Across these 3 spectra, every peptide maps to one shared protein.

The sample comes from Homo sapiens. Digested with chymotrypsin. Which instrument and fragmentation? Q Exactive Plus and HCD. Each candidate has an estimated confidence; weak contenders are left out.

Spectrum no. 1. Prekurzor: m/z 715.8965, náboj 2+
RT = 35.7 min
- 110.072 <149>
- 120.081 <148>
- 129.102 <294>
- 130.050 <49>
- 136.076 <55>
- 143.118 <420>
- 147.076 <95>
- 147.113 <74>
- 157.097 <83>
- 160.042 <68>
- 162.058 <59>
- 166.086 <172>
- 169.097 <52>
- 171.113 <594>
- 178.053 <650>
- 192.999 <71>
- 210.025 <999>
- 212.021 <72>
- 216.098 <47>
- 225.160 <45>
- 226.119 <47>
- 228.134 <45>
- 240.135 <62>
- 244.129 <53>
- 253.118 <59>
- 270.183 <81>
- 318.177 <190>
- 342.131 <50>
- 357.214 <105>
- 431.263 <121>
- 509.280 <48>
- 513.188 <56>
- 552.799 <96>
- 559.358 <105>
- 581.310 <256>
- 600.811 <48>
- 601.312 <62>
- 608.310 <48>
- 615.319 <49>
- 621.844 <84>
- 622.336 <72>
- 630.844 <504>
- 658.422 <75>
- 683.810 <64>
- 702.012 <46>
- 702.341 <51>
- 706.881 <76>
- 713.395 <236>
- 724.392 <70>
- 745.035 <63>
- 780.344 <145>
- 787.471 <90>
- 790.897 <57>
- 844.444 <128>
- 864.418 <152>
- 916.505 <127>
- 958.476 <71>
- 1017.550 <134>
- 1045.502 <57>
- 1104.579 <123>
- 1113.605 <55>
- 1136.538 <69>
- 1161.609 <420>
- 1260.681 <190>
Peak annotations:
* 147.113 = y1
* 318.177 = y3
* 431.263 = y4
* 559.358 = y5
* 658.422 = y6
* 787.471 = y7
* 916.505 = y8
* 1017.550 = y9
* 509.280 = y9 2+
* 1104.579 = y10
* 552.799 = y10 2+
* 1161.609 = y11
* 581.310 = y11 2+
* 1260.681 = y12
* 630.844 = y12 2+
* 171.113 = b2
* 270.183 = b3
* 1113.605 = b11
* 129.102 = y1-H2O
* 244.129 = y2-NH3
* 621.844 = y12-H2O 2+
* 622.336 = y12-NH3 2+
* 143.118 = a2
* 706.881 = parent-H2O 2+
* 157.097 = VG internal
* 357.214 = EVK internal
Peptide: AVVGSTEEVKIGNK
Conf.: high, 99%

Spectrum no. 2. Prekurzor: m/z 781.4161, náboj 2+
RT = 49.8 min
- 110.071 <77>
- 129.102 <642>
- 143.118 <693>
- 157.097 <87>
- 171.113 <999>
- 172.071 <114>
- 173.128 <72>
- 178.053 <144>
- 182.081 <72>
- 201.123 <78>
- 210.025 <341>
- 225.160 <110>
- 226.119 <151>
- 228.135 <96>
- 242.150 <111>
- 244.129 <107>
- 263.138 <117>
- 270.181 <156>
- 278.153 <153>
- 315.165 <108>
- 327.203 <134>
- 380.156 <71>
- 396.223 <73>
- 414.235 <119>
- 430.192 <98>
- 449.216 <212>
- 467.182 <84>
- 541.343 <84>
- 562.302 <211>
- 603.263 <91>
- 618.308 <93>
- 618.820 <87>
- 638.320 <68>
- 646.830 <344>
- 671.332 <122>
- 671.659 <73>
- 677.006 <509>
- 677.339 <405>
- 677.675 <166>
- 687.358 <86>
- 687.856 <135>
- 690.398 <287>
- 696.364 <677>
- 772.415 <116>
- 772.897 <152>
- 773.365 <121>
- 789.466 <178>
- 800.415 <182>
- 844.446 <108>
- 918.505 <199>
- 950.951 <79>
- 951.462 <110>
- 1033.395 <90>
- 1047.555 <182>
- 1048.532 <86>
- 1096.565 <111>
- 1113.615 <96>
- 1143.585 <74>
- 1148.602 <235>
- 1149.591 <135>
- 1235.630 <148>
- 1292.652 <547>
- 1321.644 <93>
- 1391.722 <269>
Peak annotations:
* 278.153 = y2
* 449.216 = y4
* 562.302 = y5
* 690.398 = y6
* 789.466 = y7
* 918.505 = y8
* 1047.555 = y9
* 1148.602 = y10
* 1235.630 = y11
* 1292.652 = y12
* 646.830 = y12 2+
* 1391.722 = y13
* 696.364 = y13 2+
* 171.113 = b2
* 270.181 = b3
* 327.203 = b4
* 414.235 = b5
* 773.365 = b8
* 1113.615 = b11
* 638.320 = y12-NH3 2+
* 687.358 = y13-H2O 2+
* 687.856 = y13-NH3 2+
* 396.223 = b5-H2O
* 143.118 = a2
* 772.415 = parent-H2O 2+
* 772.897 = parent-NH3 2+
* 129.102 = VG-CO internal
* 157.097 = VG internal
* 172.071 = GN internal
* 226.119 = VGS-H2O internal
* 244.129 = VGS internal
Peptide: AVVGSTEEVKIGNKM
Conf.: high, 99%

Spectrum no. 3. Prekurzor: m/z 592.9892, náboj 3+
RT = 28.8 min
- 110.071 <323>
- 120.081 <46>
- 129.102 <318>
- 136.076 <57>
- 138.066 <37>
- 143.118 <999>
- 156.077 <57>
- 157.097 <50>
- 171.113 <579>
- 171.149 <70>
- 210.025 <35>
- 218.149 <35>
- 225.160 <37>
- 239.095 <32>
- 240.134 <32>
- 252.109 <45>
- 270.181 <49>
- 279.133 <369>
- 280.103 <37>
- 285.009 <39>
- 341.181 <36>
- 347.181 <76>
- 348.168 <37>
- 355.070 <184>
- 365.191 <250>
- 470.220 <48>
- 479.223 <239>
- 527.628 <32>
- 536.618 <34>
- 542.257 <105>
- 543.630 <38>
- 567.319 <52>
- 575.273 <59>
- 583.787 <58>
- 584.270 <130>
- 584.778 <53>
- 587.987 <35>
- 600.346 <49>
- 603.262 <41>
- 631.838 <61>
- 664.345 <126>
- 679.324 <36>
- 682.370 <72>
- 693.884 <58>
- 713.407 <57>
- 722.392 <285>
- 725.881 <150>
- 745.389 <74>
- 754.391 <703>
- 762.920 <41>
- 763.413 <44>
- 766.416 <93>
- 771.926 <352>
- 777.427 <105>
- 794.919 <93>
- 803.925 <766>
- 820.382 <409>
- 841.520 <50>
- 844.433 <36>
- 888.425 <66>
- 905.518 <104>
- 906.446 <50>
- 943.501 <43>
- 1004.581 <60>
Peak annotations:
* 218.149 = y2
* 664.345 = y6
* 777.427 = y7
* 905.518 = y8
* 1004.581 = y9
* 567.319 = y10 2+
* 631.838 = y11 2+
* 682.370 = y12 2+
* 725.881 = y13 2+
* 754.391 = y14 2+
* 803.925 = y15 2+
* 171.113 = b2
* 270.181 = b3
* 129.102 = y1-H2O
* 600.346 = y6-CH4SO
* 841.520 = y8-CH4SO
* 693.884 = y13-CH4SO 2+
* 722.392 = y14-CH4SO 2+
* 745.389 = y14-H2O 2+
* 771.926 = y15-CH4SO 2+
* 794.919 = y15-H2O 2+
* 143.118 = a2
* 157.097 = VG internal
Peptide: AVVGSTEEVKIGNKM(ox)AK
Conf.: high, 99%

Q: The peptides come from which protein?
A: Septin-11 (SEPTIN11, Q9NVA2).

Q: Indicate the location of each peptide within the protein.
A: AVVGSTEEVKIGNK (235-248), AVVGSTEEVKIGNKM (235-249), AVVGSTEEVKIGNKMAK (235-251).

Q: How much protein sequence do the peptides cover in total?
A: Covered residues: 17/429 (4%).